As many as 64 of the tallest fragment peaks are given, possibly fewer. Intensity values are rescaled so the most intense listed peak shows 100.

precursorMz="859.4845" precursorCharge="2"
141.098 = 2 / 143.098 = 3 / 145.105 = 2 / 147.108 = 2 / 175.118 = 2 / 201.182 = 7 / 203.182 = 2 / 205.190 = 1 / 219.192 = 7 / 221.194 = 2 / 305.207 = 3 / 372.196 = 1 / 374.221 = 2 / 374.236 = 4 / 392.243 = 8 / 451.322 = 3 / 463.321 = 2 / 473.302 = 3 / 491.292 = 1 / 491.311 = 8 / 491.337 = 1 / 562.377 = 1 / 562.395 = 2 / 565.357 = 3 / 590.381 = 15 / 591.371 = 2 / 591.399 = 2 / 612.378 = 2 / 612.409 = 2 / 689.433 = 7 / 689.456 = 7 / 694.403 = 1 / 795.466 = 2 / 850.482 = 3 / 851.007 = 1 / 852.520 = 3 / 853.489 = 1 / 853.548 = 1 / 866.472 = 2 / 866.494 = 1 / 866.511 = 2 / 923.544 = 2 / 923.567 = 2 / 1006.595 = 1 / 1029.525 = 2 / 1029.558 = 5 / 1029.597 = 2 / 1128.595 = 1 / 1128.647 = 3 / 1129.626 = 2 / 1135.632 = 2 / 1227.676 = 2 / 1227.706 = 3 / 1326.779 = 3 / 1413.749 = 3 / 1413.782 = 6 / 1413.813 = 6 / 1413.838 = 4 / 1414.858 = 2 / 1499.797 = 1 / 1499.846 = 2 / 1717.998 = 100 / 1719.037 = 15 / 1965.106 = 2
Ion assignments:
392.24	b1
451.32	y1
463.32	a2
473.30	b2-H2O
491.31	b2
562.40	a3
565.36	y2
590.38	b3
689.46	b4
694.40	y3
795.47	y4
850.48	parent-H2O++
852.52	b5
866.49	y5
923.54	b6
1006.60	b7-H2O
1029.56	y6
1135.63	b8-H2O
1227.68	y8
1326.78	y9
1718.00	parent
Peptide call: [iTRAQ8plex]-SVVVYATENK[iTRAQ8plex] (prob. 0.99)
Chemical formula: C63[13C]14H128N18[15N]2O23 | Precursor error: -19.0 ppm | Explained intensity: 59% | Bonds covered: 9 of 9 | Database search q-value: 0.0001 | Observed mass: 1716.954 Da

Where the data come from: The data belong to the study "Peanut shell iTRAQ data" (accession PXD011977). The sample under study is from Arachis hypogaea. Enzyme used for proteolysis: trypsin. Instrument of acquisition: TripleTOF 5600.